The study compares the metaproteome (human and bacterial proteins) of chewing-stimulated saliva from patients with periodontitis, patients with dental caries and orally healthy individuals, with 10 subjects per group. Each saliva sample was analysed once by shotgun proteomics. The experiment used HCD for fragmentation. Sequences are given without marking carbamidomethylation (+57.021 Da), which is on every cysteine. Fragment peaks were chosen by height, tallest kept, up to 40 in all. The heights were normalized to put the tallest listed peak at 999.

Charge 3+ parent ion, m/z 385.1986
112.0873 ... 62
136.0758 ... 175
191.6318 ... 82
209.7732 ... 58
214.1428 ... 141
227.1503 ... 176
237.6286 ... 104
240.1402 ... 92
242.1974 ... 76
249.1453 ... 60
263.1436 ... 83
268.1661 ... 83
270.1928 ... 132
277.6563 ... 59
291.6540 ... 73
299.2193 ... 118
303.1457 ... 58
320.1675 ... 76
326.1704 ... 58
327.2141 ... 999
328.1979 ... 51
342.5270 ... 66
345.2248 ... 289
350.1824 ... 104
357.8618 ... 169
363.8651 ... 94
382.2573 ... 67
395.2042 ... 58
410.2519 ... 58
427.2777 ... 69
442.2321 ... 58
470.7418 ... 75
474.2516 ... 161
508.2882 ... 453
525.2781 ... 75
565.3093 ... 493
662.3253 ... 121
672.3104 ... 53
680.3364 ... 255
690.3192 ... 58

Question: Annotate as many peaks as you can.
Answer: y3 +RGI (345.2248), y4 +Y (508.2882), y5 +G (565.3093), y6 +D (680.3364), b2 +RL (270.1928), b3 +G (327.2141), b4 +M(ox) (474.2516), b4 2+ (237.6286), y3-NH3 (328.1979), y6-H2O (662.3253), b4-CH4SO (410.2519), b5-CH4SO (525.2781), a2 (242.1974), a3 (299.2193), parent-CH4SO 3+ (363.8651), Imm-R-NH3 (112.0873), Imm-Y (136.0758)

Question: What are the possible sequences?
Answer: RLGM(ox)DGYRGI
ID confidence: confident

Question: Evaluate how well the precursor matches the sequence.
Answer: From the calculated m/z, 385.1976, an error of +2.6 ppm follows.

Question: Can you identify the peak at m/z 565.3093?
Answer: m/z 565.3093 is y5: the last 5 residues (GYRGI), charge 1+.